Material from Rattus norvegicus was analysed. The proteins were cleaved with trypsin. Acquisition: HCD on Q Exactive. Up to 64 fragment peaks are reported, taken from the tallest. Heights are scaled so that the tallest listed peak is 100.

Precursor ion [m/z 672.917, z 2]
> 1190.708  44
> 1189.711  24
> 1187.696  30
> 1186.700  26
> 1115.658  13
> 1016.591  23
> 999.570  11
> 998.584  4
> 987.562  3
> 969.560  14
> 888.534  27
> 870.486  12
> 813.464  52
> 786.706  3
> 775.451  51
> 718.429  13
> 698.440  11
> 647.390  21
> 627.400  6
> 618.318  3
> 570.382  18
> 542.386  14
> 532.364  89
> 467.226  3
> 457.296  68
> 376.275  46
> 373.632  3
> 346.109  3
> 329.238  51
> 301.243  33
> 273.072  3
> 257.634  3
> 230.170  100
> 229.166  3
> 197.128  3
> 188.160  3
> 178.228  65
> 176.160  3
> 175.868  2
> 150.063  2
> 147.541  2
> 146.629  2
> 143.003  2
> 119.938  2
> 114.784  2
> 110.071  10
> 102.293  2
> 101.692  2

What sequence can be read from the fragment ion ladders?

Neutral mass 1343.819 Da (precursor m/z 672.917, 2+).

The y-ion series, read from the C-terminus, with a start of 19.018 (water plus a proton):
y1 376.275: +357.257 = K(+229.16)
y? 532.364: +156.089 = a gap (could be R, or G + V, in either order)
y? 647.390: +115.026 = D
y? 718.429: +71.039 = A
y? 775.451: +57.022 = G
y? 888.534: +113.083 = L/I
y? 1016.591: +128.057 = Q
Step from the final y ion to the whole peptide (MH+): 328.24 = V with the terminal +229.16

b series, reading in from the N-terminus, initial value a proton (1.007):
b1 329.238: +328.231 = V with the terminal +229.16
b2 457.296: +128.058 = Q
b3 570.382: +113.086 = L/I
b4 627.400: +57.018 = G
b5 698.440: +71.040 = A
b6 813.464: +115.024 = D
b7 870.486: +57.022 = G
b8 969.560: +99.074 = V
The whole peptide (MH+ - H2O) lies 357.26 above the last b ion, matching K(+229.16)

Assigned peptide (tmt)-VQIGADGVK(tmt), theoretical mass 1343.818 Da. The mass differences alone cannot distinguish L from I.

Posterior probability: 99%
Fragment assignments:
230.170  tag ion
301.243  a1
329.238  b1
376.275  y1
457.296  b2
532.364  y3
542.386  a3
570.382  b3
627.400  b4
647.390  y4
698.440  b5
718.429  y5
775.451  y6
813.464  b6
870.486  b7
888.534  y7
969.560  b8
998.584  y8-H2O
999.570  y8-NH3
1016.591  y8